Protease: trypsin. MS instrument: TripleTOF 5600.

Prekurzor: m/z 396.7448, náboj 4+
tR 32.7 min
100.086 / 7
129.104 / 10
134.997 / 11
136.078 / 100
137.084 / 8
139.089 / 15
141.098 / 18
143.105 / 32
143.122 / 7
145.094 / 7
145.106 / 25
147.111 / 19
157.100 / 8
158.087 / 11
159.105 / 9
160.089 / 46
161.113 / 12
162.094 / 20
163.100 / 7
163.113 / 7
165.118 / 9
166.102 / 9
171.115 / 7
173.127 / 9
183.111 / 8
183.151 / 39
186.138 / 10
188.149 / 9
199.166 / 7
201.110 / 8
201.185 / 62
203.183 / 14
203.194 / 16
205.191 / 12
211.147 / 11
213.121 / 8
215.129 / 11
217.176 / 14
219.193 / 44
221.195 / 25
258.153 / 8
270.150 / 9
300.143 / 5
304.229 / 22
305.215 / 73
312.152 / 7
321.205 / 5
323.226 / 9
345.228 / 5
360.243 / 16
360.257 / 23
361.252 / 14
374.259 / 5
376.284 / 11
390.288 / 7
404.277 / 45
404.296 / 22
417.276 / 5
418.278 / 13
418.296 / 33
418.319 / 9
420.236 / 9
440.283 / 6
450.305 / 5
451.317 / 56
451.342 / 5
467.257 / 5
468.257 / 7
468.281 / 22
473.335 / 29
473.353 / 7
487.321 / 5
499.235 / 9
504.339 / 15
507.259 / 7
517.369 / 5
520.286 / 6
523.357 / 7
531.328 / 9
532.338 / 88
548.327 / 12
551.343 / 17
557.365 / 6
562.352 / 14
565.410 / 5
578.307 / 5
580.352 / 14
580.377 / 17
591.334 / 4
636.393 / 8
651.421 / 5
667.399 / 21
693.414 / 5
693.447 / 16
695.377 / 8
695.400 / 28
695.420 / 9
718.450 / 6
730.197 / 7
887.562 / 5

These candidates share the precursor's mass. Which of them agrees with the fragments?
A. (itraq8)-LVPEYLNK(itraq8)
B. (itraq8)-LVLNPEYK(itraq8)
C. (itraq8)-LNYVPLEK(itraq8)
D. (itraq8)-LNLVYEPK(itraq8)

Chosen: C ((itraq8)-LNYVPLEK(itraq8)).

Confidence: 0.98
What each peak is: {"451.317": "y1", "693.447": "y3", "418.296": "b1", "532.338": "b2", "695.400": "b3", "562.352": "y2-H2O", "504.339": "a2", "667.399": "a3", "136.078": "Y immonium", "305.215": "tag ion"}